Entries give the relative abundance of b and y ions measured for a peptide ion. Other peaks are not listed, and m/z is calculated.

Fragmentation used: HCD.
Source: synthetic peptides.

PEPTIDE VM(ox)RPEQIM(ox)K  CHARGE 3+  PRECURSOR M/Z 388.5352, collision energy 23
147.1128	11	y1
202.1097	2	b3(2+)
247.1111	2	b2
294.1482	4	y2
315.1574	3	b5(2+)
379.1867	6	b6(2+)
381.1967	2	y6(2+)
403.2122	2	b3
407.2323	5	y3
435.7287	4	b7(2+)
459.2473	25	y7(2+)
532.7650	100	y8(2+)
535.2908	3	y4
629.3076	2	b5
757.3661	3	b6
761.3862	2	y6
870.4502	2	b7

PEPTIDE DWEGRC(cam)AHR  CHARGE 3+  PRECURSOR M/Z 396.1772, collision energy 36
156.5926	1	y2(2+)
175.1190	91	y1
272.1265	3	y4(2+)
302.1135	7	b2
312.1779	19	y2
350.1770	1	y5(2+)
378.6877	58	y6(2+)
383.2150	17	y3
443.2090	100	y7(2+)
536.2487	6	y8(2+)
543.2456	30	y4

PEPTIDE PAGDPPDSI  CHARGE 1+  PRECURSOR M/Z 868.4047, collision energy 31
169.0972	1	b2
226.1186	1	b3
341.1456	13	b4
431.2137	10	y4
438.1983	6	b5
528.2664	100	y5
650.2780	3	b7
737.3101	4	b8

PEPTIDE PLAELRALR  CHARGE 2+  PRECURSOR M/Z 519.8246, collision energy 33
175.1190	100	y1
211.1441	46	b2
282.1812	14	b3
288.2030	6	y2
314.7163	34	y5(2+)
359.2401	13	y3
411.2238	11	b4
414.7561	17	y7(2+)
471.2982	16	y8(2+)
515.3412	9	y4
628.4253	13	y5
680.4090	8	b6
751.4461	13	b7
828.5050	20	y7
864.5302	31	b8
941.5891	8	y8

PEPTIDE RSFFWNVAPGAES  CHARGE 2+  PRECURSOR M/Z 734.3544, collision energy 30
106.0499	4	y1
235.0925	3	y2
306.1296	1	y3
363.1510	2	y4
391.2088	2	b3
419.7034	4	b6(2+)
460.2038	94	y5
469.2376	6	b7(2+)
504.7561	2	b8(2+)
531.2409	17	y6
538.2772	4	b4
581.7933	1	b10(2+)
724.3566	4	b5
838.3995	17	b6
937.4679	24	b7
1008.5050	100	b8
1162.5792	3	b10
1233.6163	8	b11

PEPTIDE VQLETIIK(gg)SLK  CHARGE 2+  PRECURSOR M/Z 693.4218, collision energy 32
147.1128	7	y1
228.1343	83	b2
260.1969	2	y2
341.2183	15	b3
347.2289	10	y3
470.2609	3	b4
579.8583	2	y9(2+)
589.3668	25	y4
643.8876	2	y10(2+)
684.3926	1	b6
702.4509	30	y5
815.5349	16	y6
916.5826	46	y7
1045.6252	54	y8
1158.7092	100	y9

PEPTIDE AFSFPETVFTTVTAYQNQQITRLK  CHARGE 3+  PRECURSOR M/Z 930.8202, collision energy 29
147.1128	5	y1
219.1128	39	b2
306.1448	44	b3
416.2980	5	y3
517.3456	8	y4
630.4297	4	y5
679.3086	3	b6
681.8781	4	y11(2+)
732.4019	4	y12(2+)
781.9361	5	y13(2+)
832.4600	4	y14(2+)
882.9838	16	y15(2+)
886.5469	3	y7
956.5180	28	y16(2+)
1000.5898	7	y8
1006.0522	15	y17(2+)
1056.5760	18	y18(2+)
1121.0973	9	y19(2+)
1128.6484	13	y9
1169.6237	100	y20(2+)
1243.1580	4	y21(2+)
1286.6740	11	y22(2+)
1291.7117	15	y10
1362.7488	13	y11
1463.7965	21	y12
1562.8649	7	y13
1663.9126	4	y14
1912.0287	3	y16